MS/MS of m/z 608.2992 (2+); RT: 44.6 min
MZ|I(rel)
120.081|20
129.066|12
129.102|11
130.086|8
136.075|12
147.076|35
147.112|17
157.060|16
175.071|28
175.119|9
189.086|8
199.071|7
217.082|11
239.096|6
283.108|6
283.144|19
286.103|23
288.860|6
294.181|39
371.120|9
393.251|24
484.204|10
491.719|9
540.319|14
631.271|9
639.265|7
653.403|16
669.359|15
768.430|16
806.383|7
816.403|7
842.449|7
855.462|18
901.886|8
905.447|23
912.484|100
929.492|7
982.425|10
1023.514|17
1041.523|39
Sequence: SSEGSDLFVFK (confidence 0.99)
PTMs: none
Formula: C55H82N12O19
Calculated mass: 1214.5819 Da
Precursor error: +1.6 ppm
Matched intensity: 70%
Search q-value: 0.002
From protein: WD repeat-containing protein 75 (Wdr75, A6INT4)
Organism: Rattus norvegicus
Precursor neutral mass: 1214.584 Da
Fragment ions:
y8 912.484
y2 294.181
y9 1041.523
a2 147.076
b2 175.071
y3 393.251
b3-18 286.103
imm(F) 120.081
y7 855.462
y9-18 1023.514
y1 147.112
y6 768.430
y5 653.403
b2-18 157.060
y4 540.319
int SE 217.082
y1-18 129.102
y1-17 130.086
int SE-28 189.086
int SE-18 199.071

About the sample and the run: Species in the dataset: Homo sapiens and Rattus norvegicus. Sample conditions: strain: H9c2; material: cardiomyoblast cells, GFP-Trap eluate gel band; genotype: overexpression of human EGFP-G3BP1 (adenovirus); dose: MOI 50; time: 24 h after transduction; medium: DMEM with 10% fetal bovine serum; extract: GFP-Trap pull-down, in-gel trypsin digest; fraction: gel bands a-b (~79 kDa doublet). Digestion: trypsin. Precursors were fragmented using HCD; instrument: Orbitrap Fusion Lumos.